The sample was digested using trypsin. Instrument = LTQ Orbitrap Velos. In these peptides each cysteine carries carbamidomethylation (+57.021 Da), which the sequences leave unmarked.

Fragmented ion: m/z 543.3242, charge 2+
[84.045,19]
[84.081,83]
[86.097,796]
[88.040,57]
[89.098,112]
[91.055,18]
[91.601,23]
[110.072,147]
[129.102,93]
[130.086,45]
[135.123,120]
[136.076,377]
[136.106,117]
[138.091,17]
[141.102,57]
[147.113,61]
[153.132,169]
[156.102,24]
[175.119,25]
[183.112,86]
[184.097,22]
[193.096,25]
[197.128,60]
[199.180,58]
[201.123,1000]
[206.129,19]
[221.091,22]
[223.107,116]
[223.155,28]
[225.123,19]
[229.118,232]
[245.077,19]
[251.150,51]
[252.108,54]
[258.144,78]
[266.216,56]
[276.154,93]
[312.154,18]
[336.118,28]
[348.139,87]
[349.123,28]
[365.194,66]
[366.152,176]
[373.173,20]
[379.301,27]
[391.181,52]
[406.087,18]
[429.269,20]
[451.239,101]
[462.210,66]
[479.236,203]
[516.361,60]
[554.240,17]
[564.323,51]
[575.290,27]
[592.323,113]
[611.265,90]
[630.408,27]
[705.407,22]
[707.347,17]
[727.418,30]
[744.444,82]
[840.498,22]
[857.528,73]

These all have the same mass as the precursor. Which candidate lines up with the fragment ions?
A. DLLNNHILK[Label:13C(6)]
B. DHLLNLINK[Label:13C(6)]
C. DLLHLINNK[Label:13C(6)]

A
Ion matches (b and y): 10 for A, 1 for B and 5 for C.

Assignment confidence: 99%
Peak identities:
m/z 86.097: imm L/I
m/z 88.040: a(1)
m/z 110.072: imm H
m/z 135.123: y(1)-H2O
m/z 136.106: y(1)-NH3
m/z 153.132: y(1)
m/z 201.123: a(2)
m/z 223.155: internal HI-CO
m/z 229.118: b(2)
m/z 251.150: internal HI
m/z 252.108: internal NH
m/z 266.216: y(2)
m/z 365.194: internal NHI
m/z 366.152: internal NNH
m/z 379.301: y(3)
m/z 429.269: y(7)++
m/z 479.236: internal LNNH
m/z 516.361: y(4)
m/z 630.408: y(5)
m/z 707.347: b(6)
m/z 727.418: y(6)-NH3
m/z 744.444: y(6)
m/z 840.498: y(7)-NH3
m/z 857.528: y(7)